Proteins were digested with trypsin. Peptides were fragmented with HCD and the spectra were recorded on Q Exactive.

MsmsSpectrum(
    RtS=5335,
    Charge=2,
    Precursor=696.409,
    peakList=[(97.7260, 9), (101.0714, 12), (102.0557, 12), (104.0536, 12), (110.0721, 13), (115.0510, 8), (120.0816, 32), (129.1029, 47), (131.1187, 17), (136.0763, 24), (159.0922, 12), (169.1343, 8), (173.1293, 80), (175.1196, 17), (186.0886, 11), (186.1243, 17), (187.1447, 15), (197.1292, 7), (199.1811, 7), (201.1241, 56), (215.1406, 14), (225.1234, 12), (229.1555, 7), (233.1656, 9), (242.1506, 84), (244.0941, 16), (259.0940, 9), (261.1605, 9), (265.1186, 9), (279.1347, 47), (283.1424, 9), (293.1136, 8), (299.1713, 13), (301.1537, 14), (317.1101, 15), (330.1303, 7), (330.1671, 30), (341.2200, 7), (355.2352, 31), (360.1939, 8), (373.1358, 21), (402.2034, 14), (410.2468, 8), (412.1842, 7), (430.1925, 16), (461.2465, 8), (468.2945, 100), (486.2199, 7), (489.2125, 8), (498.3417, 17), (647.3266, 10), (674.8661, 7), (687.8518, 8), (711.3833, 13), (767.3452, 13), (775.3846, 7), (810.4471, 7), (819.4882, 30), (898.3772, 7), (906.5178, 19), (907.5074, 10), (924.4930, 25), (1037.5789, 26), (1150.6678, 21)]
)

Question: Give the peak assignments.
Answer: 175.12 y1 +R; 468.29 y4 +PPV; 711.38 y6 +QD; 810.45 y7 +V; 924.49 y8 +N; 1037.58 y9 +L; 1150.67 y10 +I; 242.15 b2 +IQ; 355.24 b3 +I; 225.12 b2-NH3; 341.22 int ILN; 101.07 immonium Q

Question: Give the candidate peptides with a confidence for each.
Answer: IQILNVQDPPVR (prob. 99%)

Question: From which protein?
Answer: Electron transfer flavoprotein subunit beta (NEMVEDRAFT_v1g192806, A7SRQ1), residues 222 to 233; it is shared, with other genes numbering 1.

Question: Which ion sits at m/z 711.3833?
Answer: The ion y6 accounts for m/z 711.3833: the last 6 residues (QDPPVR), charge 1+.

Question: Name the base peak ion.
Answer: m/z 468.2945 is assigned as y4, that is, the last 4 residues (PPVR), charge 1+.